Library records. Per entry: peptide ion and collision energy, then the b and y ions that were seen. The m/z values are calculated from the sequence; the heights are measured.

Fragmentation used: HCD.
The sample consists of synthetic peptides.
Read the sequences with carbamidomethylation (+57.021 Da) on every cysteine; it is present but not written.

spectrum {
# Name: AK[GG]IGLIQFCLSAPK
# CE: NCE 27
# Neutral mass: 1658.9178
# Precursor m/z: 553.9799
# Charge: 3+
mass | int | ion
147.113 | 40 | y1
244.166 | 280 | y2
299.190 | 20 | b5^2
314.182 | 70 | b2
315.203 | 130 | y3
338.178 | 40 | y6^2
355.732 | 60 | b6^2
402.235 | 190 | y4
411.713 | 110 | y7^2
419.761 | 40 | b7^2
427.266 | 80 | b3
475.742 | 70 | y8^2
484.288 | 80 | b4
493.295 | 20 | b8^2
515.319 | 230 | y5
597.372 | 999 | b5
673.879 | 10 | y12^2
675.349 | 440 | y6
710.456 | 430 | b6
822.418 | 779 | y7
838.515 | 170 | b7
950.476 | 280 | y8
985.583 | 30 | b8
1063.560 | 10 | y9
}

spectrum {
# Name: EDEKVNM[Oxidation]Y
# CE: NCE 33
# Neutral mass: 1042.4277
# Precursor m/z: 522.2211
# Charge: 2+
mass | int | ion
182.081 | 999 | y1
245.077 | 239 | b2
329.117 | 394 | y2
443.159 | 225 | y3
601.283 | 211 | b5
670.323 | 338 | y5
715.326 | 324 | b6
799.365 | 436 | y6
862.361 | 141 | b7
914.392 | 253 | y7
}

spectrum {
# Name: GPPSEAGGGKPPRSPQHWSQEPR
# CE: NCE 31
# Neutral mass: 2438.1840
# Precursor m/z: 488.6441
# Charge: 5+
mass | int | ion
155.081 | 639 | b2
175.119 | 120 | y1
252.134 | 30 | b3
272.172 | 769 | y2
339.166 | 20 | b4
401.214 | 40 | y3
401.696 | 40 | y6^2
458.237 | 20 | b15^3
468.209 | 40 | b5
470.225 | 100 | y7^2
529.273 | 170 | y4
534.603 | 240 | y13^3
577.301 | 40 | y14^3
582.781 | 20 | y9^2
596.308 | 40 | y15^3
615.315 | 130 | y16^3
616.305 | 579 | y5
626.297 | 50 | y10^2
634.322 | 350 | y17^3
638.326 | 20 | b14^2
658.001 | 480 | y18^3
701.016 | 200 | y19^3
704.347 | 50 | y11^2
723.347 | 20 | b21^3
730.026 | 629 | y20^3
752.874 | 140 | y12^2
801.400 | 999 | y13^2
802.384 | 699 | y6
819.411 | 40 | b17^2
865.448 | 40 | y14^2
893.958 | 40 | y15^2
922.469 | 50 | y16^2
939.443 | 50 | y7
950.980 | 110 | y17^2
986.498 | 80 | y18^2
}

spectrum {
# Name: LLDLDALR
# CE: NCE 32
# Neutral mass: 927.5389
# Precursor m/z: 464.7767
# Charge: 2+
mass | int | ion
175.119 | 90 | y1
227.175 | 110 | b2
288.203 | 10 | y2
342.202 | 90 | b3
359.240 | 200 | y3
474.267 | 150 | y4
587.351 | 250 | y5
702.378 | 999 | y6
815.462 | 210 | y7
}

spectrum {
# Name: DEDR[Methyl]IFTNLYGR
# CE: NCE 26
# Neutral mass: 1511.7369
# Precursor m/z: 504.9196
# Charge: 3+
mass | int | ion
175.119 | 40 | y1
198.106 | 30 | y3^2
232.140 | 260 | y2
245.077 | 120 | b2
362.193 | 40 | y6^2
395.204 | 999 | y3
446.214 | 40 | b7^2
503.235 | 40 | b8^2
508.288 | 410 | y4
530.221 | 120 | b4
559.777 | 30 | b9^2
577.327 | 50 | y9^2
622.331 | 400 | y5
634.841 | 360 | y10^2
643.305 | 430 | b5
723.378 | 270 | y6
790.373 | 260 | b6
891.421 | 160 | b7
1005.464 | 320 | b8
}

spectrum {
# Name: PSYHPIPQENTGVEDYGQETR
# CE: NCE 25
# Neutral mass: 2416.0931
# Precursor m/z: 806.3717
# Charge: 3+
mass | int | ion
485.214 | 230 | b4
525.256 | 154 | b9^2
582.278 | 230 | b10^2
590.289 | 307 | y5
627.784 | 154 | y11^2
632.801 | 307 | b11^2
661.312 | 461 | b12^2
695.351 | 845 | b6
710.846 | 384 | b13^2
753.353 | 384 | y6
775.368 | 307 | b14^2
832.881 | 230 | b15^2
861.882 | 768 | y15^2
868.380 | 461 | y7
914.413 | 154 | b16^2
997.422 | 999 | y8
1049.505 | 230 | b9
1096.491 | 154 | y9
1153.512 | 461 | y10
1163.548 | 154 | b10
1254.560 | 154 | y11
}

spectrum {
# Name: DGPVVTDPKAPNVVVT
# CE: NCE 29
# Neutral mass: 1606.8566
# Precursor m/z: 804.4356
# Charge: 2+
mass | int | ion
120.066 | 50 | y1
219.134 | 500 | y2
270.108 | 450 | b3
318.202 | 40 | y3
369.177 | 939 | b4
468.245 | 989 | b5
539.282 | 40 | b11^2
569.293 | 240 | b6
596.304 | 519 | b12^2
628.366 | 140 | y6
645.838 | 999 | b13^2
684.320 | 240 | b7
695.372 | 370 | b14^2
699.404 | 40 | y7
744.906 | 60 | b15^2
781.373 | 10 | b8
909.468 | 30 | b9
924.551 | 539 | y9
980.505 | 240 | b10
1039.578 | 50 | y10
1140.626 | 180 | y11
1191.600 | 270 | b12
1239.694 | 100 | y12
1290.669 | 330 | b13
1389.737 | 240 | b14
}

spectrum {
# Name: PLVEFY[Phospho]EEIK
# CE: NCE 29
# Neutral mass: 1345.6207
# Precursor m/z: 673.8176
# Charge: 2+
mass | int | ion
147.113 | 130 | y1
211.144 | 999 | b2
260.197 | 110 | y2
310.213 | 230 | b3
389.239 | 30 | y3
439.255 | 90 | b4
761.312 | 110 | y5
908.380 | 350 | y6
958.396 | 30 | b7
1037.423 | 210 | y7
1087.438 | 120 | b8
1136.491 | 809 | y8
1249.575 | 190 | y9
}